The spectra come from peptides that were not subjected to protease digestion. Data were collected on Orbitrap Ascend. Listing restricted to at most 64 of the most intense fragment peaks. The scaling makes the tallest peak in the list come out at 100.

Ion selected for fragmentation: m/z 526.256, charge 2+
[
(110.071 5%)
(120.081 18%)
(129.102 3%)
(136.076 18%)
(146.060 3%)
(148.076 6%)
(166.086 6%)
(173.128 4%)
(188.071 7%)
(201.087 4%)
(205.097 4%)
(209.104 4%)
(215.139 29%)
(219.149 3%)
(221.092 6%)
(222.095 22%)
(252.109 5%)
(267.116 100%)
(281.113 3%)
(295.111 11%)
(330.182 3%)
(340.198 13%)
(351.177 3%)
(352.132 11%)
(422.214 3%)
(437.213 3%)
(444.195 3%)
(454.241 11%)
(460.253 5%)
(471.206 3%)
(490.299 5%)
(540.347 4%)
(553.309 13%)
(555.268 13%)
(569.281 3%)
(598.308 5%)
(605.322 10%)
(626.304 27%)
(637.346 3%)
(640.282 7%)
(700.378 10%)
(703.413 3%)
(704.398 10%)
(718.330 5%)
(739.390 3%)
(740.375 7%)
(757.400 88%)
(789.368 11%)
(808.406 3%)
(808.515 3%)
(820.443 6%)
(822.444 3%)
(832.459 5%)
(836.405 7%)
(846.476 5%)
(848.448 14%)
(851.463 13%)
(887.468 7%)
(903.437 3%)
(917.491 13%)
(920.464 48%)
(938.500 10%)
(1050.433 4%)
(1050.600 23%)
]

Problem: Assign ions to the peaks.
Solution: y3 (340.198) | y4 (454.241) | y5 (553.309) | y6 (700.378) | y7 (757.400) | y8 (920.464) | b2 (295.111) | b3 (352.132) | y4-NH3 (437.213) | y7-NH3 (740.375) | y8-NH3 (903.437) | a2 (267.116) | internal GF (205.097) | internal HA (209.104) | internal YG (221.092) | internal NH (252.109) | internal VNH (351.177) | internal VNHA (422.214) | imm H (110.071) | imm F (120.081) | imm Y (136.076)

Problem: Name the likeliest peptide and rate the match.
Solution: MYGFVNHAL (99%)

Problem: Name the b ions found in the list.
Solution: b2 and b3.